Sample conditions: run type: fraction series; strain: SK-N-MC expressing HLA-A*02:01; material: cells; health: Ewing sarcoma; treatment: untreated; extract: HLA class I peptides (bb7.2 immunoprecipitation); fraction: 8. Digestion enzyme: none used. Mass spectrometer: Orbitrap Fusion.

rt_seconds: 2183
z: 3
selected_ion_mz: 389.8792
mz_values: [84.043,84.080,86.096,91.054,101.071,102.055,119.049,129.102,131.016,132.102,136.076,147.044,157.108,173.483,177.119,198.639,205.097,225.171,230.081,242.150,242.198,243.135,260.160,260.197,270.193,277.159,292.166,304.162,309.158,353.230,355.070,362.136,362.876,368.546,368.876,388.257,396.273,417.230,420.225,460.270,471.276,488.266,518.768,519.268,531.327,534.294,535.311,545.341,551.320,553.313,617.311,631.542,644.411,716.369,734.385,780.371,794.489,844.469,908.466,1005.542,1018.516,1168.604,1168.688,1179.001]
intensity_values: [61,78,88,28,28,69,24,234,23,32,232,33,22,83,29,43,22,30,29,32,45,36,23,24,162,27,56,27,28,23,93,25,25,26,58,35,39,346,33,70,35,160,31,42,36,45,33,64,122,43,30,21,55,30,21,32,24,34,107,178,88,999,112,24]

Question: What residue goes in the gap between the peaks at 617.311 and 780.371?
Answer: The interval measures 163.060 and matches tyrosine (Y), residue mass 163.063.

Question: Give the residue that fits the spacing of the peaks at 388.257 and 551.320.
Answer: The interval measures 163.063 and matches tyrosine (Y), residue mass 163.063.

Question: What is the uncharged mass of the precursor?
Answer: It comes to 1166.616 Da, via (m/z − 1.00728) × 3.

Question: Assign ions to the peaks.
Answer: y1 +L at 132.10 | y2 +Q at 260.16 | y3 +K at 388.26 | y4 +Y at 551.32 | b2 +RL at 270.19 | b3 +M[Oxidation] at 417.23 | b4 +A at 488.27 | b5 +E at 617.31 | b5++ at 309.16 | b6 +Y at 780.37 | b7 +K at 908.47 | b8++ +Q at 518.77 | y2-H2O at 242.15 | y2-NH3 at 243.14 | y4-NH3 at 534.29 | b3-CH4SO at 353.23 | b5-CH4SO at 553.31 | b7-CH4SO at 844.47 | b8-H2O at 1018.52 | a2 at 242.20 | a4 at 460.27 | precursor-CH4SO+++ at 368.55 | internal YKQ at 420.23 | imm(E-H2O) at 84.04 | imm(K-NH3) at 84.08 | imm(L/I) at 86.10 | imm(Q) at 101.07 | imm(E) at 102.06 | imm(Y) at 136.08

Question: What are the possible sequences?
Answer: {"RLM[Oxidation]AEYKQL": "99%"}

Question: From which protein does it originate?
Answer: Ubiquitin-conjugating enzyme E2 G2 (UBE2G2, P60604), residues 8 to 16.

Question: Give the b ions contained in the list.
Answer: b2, b3, b4, b5, b6, b7 and b8.

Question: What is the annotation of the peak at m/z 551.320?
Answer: That's y4 at m/z 551.320, in other words the last 4 residues (YKQL), charge 1+.

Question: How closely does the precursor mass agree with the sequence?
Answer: The calculated m/z equals 389.8779; accordingly, the error equals +3.4 ppm.